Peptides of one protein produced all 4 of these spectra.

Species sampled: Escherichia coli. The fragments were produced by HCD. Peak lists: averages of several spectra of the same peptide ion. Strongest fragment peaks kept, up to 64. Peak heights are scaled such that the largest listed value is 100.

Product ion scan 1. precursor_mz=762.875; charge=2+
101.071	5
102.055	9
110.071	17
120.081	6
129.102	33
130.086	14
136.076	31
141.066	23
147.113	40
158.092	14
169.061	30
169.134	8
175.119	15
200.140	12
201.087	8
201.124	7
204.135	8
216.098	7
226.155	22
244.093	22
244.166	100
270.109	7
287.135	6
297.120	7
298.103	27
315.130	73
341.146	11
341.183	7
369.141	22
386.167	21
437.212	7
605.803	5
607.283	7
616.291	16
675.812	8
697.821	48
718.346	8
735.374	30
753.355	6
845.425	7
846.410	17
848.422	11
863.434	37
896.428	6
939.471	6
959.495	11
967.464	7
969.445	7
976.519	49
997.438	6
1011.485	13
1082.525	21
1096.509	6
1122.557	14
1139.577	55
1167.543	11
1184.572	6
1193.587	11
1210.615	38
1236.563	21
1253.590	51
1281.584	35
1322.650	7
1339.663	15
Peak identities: 315.130 b3; 1139.577 y10; 976.519 y9; 1210.615 y11; 863.434 y8; 136.076 Imm-Y; 169.061 b2-NH3; 735.374 y7; 298.103 b3-NH3; 369.141 b4-NH3; 244.093 int. NE; 386.167 b4; 846.410 y8-NH3; 1339.663 y12; 158.092 a2; 1122.557 y10-NH3; 959.495 y9-NH3; 1193.587 y11-NH3; 102.055 Imm-E; 718.346 y7-NH3; 201.087 int. EA; 437.212 y4; 297.120 b3-H2O; 216.098 int. NE-CO; 287.135 a3; 101.071 Imm-Q
Putative peptide: ANEAYLQGQLGNPK with a sodium ion in place of a proton (+21.982 Da) (unlocalised)
Probability: 99%

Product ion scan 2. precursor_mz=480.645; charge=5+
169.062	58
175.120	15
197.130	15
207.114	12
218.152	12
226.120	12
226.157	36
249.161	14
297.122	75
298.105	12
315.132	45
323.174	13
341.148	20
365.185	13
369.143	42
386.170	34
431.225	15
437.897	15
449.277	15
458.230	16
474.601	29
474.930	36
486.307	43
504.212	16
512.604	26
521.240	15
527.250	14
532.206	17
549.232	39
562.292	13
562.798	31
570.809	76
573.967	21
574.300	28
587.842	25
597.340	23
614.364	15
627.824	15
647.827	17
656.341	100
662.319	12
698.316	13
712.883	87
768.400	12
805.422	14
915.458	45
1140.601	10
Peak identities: 656.341 y12 2+; 712.883 y13 2+; 570.809 y10 2+; 297.122 b3-H2O; 169.062 b2-NH3; 315.132 b3; 915.458 y8; 486.307 y4; 369.143 b4-NH3; 549.232 b5; 226.157 int. PK; 386.170 b4; 597.340 y5-NH3; 341.148 int. DQP; 647.827 y12-NH3 2+; 532.206 b5-NH3; 458.230 y8 2+; 627.824 y11 2+; 437.897 y12 3+; 521.240 a5; 614.364 y5; 527.250 int. PKGED; 805.422 y15 2+; 562.292 y10-NH3 2+; 298.105 b3-NH3; 768.400 y14-NH3 2+; 226.120 int. QP; 662.319 b6; 1140.601 y10
Putative peptide: ANEAYLQGQLGNPKGEDQPNKK
Probability: 99%

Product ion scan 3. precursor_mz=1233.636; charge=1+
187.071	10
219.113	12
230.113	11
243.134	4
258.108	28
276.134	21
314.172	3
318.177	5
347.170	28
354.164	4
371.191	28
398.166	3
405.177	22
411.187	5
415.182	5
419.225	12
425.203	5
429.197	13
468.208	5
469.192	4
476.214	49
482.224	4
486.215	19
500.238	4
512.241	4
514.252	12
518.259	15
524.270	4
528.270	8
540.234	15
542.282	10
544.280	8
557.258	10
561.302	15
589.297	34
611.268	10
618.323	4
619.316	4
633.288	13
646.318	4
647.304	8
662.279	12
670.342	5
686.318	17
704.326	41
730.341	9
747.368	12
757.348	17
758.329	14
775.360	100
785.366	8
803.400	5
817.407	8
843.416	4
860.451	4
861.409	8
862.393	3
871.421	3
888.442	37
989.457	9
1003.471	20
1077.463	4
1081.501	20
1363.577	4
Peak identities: 775.360 b7; 476.214 b4; 704.326 b6; 888.442 b8; 589.297 b5; 258.108 int. QE; 347.170 b3; 371.191 int. QEL; 405.177 int. FQE; 276.134 int. FQ; 1003.471 b9; 486.215 int. QELN[+0.9840]; 757.348 b7-H2O; 686.318 b6-H2O; 518.259 int. FQEL; 561.302 a5; 758.329 b7-NH3; 429.197 int. ELN[+0.9840]A; 747.368 a7; 219.113 b2; 230.113 int. QE-CO; 187.071 int. N[+0.9840]A; 415.182 int. N[+0.9840]AID; 243.134 int. EL; 860.451 a8; 871.421 b8-NH3
Putative peptide: AFQELN[+0.9840]AIDVL
Probability: 99%

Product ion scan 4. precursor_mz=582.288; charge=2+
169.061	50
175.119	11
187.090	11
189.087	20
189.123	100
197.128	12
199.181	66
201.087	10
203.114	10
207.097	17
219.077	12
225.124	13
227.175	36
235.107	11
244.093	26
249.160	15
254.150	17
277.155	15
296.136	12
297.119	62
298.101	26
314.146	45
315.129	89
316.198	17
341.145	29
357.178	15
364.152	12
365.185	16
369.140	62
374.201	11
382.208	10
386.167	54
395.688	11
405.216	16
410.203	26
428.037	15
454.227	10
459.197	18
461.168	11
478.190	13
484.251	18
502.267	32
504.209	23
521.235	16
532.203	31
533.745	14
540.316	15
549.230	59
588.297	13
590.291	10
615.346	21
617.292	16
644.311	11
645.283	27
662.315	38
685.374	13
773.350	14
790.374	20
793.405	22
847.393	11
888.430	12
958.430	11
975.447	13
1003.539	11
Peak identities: 189.123 y2; 315.129 b3; 297.119 b3-H2O; 369.140 b4-NH3; 549.230 b5; 386.167 b4; 169.061 b2-NH3; 314.146 int. QGQ; 662.315 b6; 502.267 y5; 532.203 b5-NH3; 645.283 b6-NH3; 298.101 b3-NH3; 244.093 int. NE; 615.346 y6; 790.374 b7; 521.235 a5; 405.216 int. YLQ; 277.155 int. YL; 249.160 int. YL-CO; 357.178 y4-NH3; 773.350 b7-NH3; 478.190 int. NEAY; 975.447 b9; 364.152 int. EAY; 847.393 b8; 958.430 b9-NH3; 235.107 int. AY; 374.201 y4; 644.311 b6-H2O; 201.087 int. EA
Putative peptide: ANEAYLQGQLG
Probability: 99%

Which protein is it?
Fructose-bisphosphate aldolase class 2 (fbaA, P0AB71).

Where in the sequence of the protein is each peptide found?
ANEAYLQGQLG (306-316), ANEAYLQGQLGNPK (306-319), ANEAYLQGQLGNPKGEDQPNKK (306-327), AFQELNAIDVL (349-359).

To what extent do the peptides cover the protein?
They cover 33 of 359 residues (9%).